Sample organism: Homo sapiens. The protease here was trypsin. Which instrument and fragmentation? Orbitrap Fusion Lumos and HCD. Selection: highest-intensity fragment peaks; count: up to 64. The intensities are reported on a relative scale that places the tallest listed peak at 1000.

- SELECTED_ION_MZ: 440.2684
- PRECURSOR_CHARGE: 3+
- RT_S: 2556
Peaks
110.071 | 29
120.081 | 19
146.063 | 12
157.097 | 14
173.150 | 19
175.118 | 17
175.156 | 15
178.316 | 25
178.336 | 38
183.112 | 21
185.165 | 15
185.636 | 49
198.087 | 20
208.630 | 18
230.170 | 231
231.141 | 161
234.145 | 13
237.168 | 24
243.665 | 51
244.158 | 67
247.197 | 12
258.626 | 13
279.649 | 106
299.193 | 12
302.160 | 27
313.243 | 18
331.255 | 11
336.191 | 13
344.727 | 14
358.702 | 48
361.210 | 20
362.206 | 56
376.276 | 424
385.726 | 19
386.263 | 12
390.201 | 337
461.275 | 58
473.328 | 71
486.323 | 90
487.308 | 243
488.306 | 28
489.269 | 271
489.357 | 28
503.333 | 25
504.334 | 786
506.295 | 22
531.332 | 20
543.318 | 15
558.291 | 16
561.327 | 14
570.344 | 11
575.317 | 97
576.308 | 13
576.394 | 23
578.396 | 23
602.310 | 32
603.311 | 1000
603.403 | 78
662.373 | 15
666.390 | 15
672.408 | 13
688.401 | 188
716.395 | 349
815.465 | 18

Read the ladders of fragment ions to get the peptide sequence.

The neutral mass of the precursor (m/z 440.2684, 3+) is 1317.783 Da.

From the C-terminus, the y series, with water plus one proton (19.018) as its origin:
y1 376.276: +357.258 = K(+229.16)
y2 504.334: +128.058 = Q
y3 603.403: +99.069 = V
Delta (MH+ - last y): 715.39 = an unread stretch

b series, N-terminal residue first, counted from a proton (1.007):
b1 390.201: +389.194 = C(+57.02) with the terminal +229.16
b2 489.269: +99.068 = V
b3 603.311: +114.042 = N
b4 716.395: +113.084 = L/I
b5 815.465: +99.070 = V
Difference between MH+ less water and the last b ion: 485.32 = a gap consistent with K(+229.16) + Q

Assigned peptide (+229.16)-C(+57.02)VNLVQK(+229.16), theoretical mass 1317.784 Da. Caveat: nothing in these steps tells L from I.

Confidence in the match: 99%
Peak labels: tag ion = 230.17 | y2-NH3++ = 244.16 | a1 = 362.21 | y1 = 376.28 | b1 = 390.20 | a2 = 461.28 | y2-H2O = 486.32 | y2-NH3 = 487.31 | b2 = 489.27 | y2 = 504.33 | a3 = 575.32 | b3 = 603.31 | y3 = 603.40 | a4 = 688.40 | b4 = 716.40 | b5 = 815.47